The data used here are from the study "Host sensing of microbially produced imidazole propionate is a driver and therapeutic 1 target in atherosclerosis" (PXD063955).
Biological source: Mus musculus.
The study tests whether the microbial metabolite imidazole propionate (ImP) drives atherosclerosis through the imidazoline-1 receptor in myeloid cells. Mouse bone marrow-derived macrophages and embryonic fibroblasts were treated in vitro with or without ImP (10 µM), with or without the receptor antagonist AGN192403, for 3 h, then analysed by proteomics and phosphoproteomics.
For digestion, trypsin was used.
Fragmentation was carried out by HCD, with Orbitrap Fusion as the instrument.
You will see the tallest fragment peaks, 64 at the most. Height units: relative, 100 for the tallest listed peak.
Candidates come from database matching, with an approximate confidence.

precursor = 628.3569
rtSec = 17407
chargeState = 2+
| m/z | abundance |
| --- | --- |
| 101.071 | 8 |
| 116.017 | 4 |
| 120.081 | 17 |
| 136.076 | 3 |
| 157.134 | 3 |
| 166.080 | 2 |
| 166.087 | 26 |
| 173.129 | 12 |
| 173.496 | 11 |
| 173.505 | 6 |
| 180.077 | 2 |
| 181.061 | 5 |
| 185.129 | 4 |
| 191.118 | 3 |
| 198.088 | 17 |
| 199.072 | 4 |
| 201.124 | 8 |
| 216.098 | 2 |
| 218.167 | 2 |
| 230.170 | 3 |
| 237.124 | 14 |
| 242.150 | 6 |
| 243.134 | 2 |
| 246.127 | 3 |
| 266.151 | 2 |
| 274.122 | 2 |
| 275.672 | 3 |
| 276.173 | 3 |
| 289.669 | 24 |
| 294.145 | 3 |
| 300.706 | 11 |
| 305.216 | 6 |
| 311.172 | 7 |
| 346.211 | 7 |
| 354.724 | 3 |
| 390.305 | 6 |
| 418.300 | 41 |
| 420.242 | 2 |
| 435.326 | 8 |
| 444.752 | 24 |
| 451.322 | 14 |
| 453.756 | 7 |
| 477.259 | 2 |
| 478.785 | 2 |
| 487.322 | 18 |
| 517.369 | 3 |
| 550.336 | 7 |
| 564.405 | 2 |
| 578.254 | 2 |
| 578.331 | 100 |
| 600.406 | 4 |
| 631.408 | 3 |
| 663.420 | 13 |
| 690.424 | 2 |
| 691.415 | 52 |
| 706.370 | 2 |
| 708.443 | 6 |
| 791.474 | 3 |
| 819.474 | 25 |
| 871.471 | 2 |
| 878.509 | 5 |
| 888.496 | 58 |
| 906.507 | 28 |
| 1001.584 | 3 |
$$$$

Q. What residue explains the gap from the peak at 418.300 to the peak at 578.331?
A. Difference 160.031, in line with cysteine (C) with carbamidomethylation (residue mass 160.031).

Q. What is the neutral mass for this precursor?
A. 1254.699 Da, where the mass equals 2 times (m/z − 1.00728).

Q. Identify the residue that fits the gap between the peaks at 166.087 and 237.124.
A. A residue mass of 71.037, that of alanine (A), matches the observed gap of 71.037.

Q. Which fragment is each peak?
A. [(166.087, "y1"), (237.124, "y2"), (418.300, "b1"), (578.331, "b2"), (691.415, "b3"), (819.474, "b4"), (906.507, "b5"), (888.496, "b5-H2O"), (1001.584, "b6-H2O"), (390.305, "a1"), (550.336, "a2"), (663.420, "a3"), (791.474, "a4"), (878.509, "a5"), (157.134, "internal-IA-CO"), (173.129, "internal-SI-CO"), (185.129, "internal-IA"), (198.088, "internal-QS-H2O"), (201.124, "internal-SI"), (216.098, "internal-QS"), (242.150, "internal-LQ"), (246.127, "internal-C[+57.0215]L-CO"), (274.122, "internal-C[+57.0215]L"), (101.071, "imm. Q"), (120.081, "imm. F"), (305.216, "tag ion")]

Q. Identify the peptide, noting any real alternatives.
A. [+304.2071]-LC[+57.0215]LQSIAF
Confidence: near certain

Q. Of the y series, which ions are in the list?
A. y1 and y2.

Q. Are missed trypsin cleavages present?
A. The peptide contains none.

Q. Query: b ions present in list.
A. b1, b2, b3, b4 and b5.